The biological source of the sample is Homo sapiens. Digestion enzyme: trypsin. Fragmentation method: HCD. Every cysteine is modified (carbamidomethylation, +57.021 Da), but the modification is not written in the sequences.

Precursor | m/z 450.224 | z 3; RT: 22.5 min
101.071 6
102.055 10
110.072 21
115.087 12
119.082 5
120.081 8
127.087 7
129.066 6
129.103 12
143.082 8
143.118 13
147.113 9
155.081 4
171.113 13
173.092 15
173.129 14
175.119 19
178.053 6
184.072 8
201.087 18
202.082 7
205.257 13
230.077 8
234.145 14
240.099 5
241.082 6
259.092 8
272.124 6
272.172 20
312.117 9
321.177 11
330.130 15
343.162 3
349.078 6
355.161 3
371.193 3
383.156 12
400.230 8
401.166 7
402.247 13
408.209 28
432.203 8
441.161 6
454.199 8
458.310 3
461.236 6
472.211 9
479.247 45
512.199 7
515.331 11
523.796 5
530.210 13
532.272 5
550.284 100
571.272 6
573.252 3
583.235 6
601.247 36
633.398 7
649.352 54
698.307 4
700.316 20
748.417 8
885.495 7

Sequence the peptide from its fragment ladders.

Precursor at m/z 450.224 and 3+, hence neutral mass 1347.650 Da.

y-ion series, C-terminus onward, starting at 19.018 (water plus a proton):
y1 147.113: +128.095 = K
y2 234.145: +87.032 = S
y3 321.177: +87.032 = S
y4 408.209: +87.032 = S
y5 479.247: +71.038 = A
y6 550.284: +71.037 = A
y7 649.352: +99.068 = V
y8 748.417: +99.065 = V
MH+ minus the last y ion: 600.24 = a stretch of undetermined residues

The b-ion series, read from the N-terminus, with a start of 1.007 (one proton):
b2 201.087: +200.080 = a mass that would fit A + E
b3 330.130: +129.043 = E
b5 530.210: +200.080 = a mass that would fit A + E
b6 601.247: +71.037 = A
b7 700.316: +99.069 = V

What the steps support is (200.080 Da)E(200.080 Da)AVVAASSSK; they leave the rest open.

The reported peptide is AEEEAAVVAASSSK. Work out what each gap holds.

AE accounts for the 200.080 gap (calc. 200.080).
EA accounts for the 200.080 gap (calc. 200.080).
Whole peptide: calculated 1347.652 Da, measured 1347.650.

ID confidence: secure
Marked peaks: 147.11 = y1 +K | 234.15 = y2 +S | 321.18 = y3 +S | 408.21 = y4 +S | 479.25 = y5 +A | 550.28 = y6 +A | 649.35 = y7 +V | 748.42 = y8 +V | 201.09 = b2 +AE | 330.13 = b3 +E | 530.21 = b5 +EA | 601.25 = b6 +A | 700.32 = b7 +V | 129.10 = y1-H2O | 461.24 = y5-H2O | 532.27 = y6-H2O | 312.12 = b3-H2O | 441.16 = b4-H2O | 512.20 = b5-H2O | 583.24 = b6-H2O | 173.09 = a2 | 573.25 = a6 | 115.09 = int AA-CO | 143.08 = int AA | 143.12 = int AV-CO | 171.11 = int AV | 241.08 = int EE-H2O | 259.09 = int EE | 272.12 = int EAA | 371.19 = int EAAV | 401.17 = int EEAA | 102.06 = imm(E)